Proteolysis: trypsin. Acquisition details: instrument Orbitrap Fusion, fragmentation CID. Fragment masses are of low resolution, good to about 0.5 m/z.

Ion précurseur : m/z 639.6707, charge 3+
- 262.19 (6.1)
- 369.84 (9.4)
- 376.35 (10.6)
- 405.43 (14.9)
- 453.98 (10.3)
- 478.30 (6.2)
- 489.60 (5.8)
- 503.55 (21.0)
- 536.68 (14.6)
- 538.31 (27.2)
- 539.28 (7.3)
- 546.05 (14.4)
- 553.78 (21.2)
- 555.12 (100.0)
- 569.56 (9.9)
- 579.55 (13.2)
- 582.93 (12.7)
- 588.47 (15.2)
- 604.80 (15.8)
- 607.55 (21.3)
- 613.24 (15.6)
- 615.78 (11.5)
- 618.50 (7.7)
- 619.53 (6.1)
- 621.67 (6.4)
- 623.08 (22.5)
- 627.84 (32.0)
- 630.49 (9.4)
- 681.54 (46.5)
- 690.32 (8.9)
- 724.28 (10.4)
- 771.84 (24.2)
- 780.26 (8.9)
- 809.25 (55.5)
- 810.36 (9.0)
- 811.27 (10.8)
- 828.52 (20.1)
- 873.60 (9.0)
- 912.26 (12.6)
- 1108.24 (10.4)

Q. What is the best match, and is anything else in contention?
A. (tmt)-TM(ox)YPAPVTSSVYLSR (0.99)

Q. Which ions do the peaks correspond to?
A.
mz,ion
262.19,y2
478.30,b2
503.55,b7++
538.31,y4
539.28,y4 isotope
553.78,b8++
555.12,y10++
613.24,a3
623.08,b3-H2O
681.54,b11-H2O++
690.32,b11++
724.28,y6
771.84,b12++
809.25,b5
810.36,b5 isotope
811.27,y7
828.52,b13++
912.26,y8